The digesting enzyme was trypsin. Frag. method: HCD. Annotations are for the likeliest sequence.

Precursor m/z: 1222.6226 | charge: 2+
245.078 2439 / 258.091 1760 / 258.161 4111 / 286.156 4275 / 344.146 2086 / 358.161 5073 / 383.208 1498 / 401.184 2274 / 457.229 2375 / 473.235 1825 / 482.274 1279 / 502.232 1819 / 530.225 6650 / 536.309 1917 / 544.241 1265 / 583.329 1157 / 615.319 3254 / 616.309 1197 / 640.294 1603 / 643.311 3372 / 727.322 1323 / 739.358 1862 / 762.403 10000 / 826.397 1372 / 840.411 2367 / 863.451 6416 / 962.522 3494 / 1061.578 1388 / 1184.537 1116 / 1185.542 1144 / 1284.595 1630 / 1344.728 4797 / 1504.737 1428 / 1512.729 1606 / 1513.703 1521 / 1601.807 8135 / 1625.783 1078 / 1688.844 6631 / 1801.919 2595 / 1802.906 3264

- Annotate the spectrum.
  y4 (536.31); y6 (762.40); y7 (863.45); y8 (962.52); y9 (1061.58); y11 (1344.73); y12 (1504.74); y13 (1601.81); y14 (1688.84); y15 (1801.92); b2 (286.16); b3 (401.18); b4 (530.23); b5 (643.31); a2 (258.16); a4 (502.23); a5 (615.32); internal DE (245.08); internal PC(cam) (258.09); internal VDE (344.15); internal DEI (358.16); internal PWV (383.21); internal VDEI (457.23); internal PWVV (482.27); internal PWVVT (583.33); internal PC(cam)PWV (640.29); internal PC(cam)PWVV (739.36)

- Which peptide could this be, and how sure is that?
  {"WVDEIISPC(cam)PWVVTPEFLEK": "99%"}

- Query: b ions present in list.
  b2, b3, b4 and b5.